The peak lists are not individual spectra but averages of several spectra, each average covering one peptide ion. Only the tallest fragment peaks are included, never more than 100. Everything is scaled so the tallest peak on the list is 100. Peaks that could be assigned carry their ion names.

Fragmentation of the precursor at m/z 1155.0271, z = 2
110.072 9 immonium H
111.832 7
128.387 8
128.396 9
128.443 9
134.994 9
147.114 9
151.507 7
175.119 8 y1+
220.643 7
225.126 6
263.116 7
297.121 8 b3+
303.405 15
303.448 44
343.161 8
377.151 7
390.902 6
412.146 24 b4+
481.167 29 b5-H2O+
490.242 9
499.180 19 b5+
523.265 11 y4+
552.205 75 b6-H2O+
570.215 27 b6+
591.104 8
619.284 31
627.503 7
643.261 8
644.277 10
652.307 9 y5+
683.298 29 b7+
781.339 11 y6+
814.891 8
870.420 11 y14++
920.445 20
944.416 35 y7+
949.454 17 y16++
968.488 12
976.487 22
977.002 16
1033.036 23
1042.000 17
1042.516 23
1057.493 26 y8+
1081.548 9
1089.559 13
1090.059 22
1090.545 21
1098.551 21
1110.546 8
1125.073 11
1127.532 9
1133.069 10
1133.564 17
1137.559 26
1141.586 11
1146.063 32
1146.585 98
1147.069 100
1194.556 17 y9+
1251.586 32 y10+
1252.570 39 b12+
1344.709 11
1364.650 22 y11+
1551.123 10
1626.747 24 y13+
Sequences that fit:
  Q[-17.0265]GQDSAIFDLGHLYEEYQGR 99%
Monoisotopic mass: 2308.0396 Da | Share of listed intensity explained: 38% | Backbone bonds with an ion: 14 of 19 | Residues the ladder does not order: Q1-Q3, F8-D9, Y17-G19

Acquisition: The sample comes from Escherichia coli. Ions fragmented via HCD.